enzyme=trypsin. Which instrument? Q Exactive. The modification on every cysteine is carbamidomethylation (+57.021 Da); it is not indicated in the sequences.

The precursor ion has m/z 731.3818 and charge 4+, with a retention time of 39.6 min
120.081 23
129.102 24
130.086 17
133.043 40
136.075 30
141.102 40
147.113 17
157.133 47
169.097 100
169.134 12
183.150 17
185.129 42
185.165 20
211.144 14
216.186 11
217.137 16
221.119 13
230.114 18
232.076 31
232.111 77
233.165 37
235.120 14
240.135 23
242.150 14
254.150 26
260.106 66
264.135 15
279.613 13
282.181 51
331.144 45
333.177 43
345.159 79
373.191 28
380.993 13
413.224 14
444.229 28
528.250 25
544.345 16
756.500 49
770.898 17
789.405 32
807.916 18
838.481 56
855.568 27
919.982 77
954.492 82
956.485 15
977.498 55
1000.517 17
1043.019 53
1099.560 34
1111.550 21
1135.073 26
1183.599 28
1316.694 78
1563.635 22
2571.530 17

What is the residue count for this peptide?
It contains 26 residues.

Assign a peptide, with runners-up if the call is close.
IACVLPALMDGIQSHPHKPFYTIGEK (0.99)

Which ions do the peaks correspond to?
- 120.081: imm. F
- 129.102: y_1-H2O
- 130.086: y_1-NH3
- 133.043: imm. C(cam)
- 136.075: imm. Y
- 141.102: internal PA-CO
- 147.113: y_1
- 157.133: a_2
- 169.097: internal PA
- 183.150: internal LP-CO
- 185.129: b_2
- 211.144: internal LP
- 232.076: internal AC
- 232.111: internal CV-CO
- 235.120: internal HP
- 242.150: internal IQ
- 260.106: internal CV
- 282.181: internal LPA
- 331.144: internal ACV
- 333.177: y_3
- 345.159: b_3
- 373.191: internal CVL
- 413.224: internal PALM
- 444.229: b_4
- 528.250: internal PALMD
- 770.898: y_13²⁺
- 789.405: y_21³⁺
- 838.481: b_8
- 919.982: y_16²⁺
- 954.492: y_8
- 977.498: y_17²⁺
- 1043.019: y_18²⁺
- 1099.560: y_19²⁺
- 1135.073: y_20²⁺
- 1183.599: y_21²⁺
- 1316.694: y_11

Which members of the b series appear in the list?
b2, b3, b4 and b8.

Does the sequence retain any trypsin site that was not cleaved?
None present.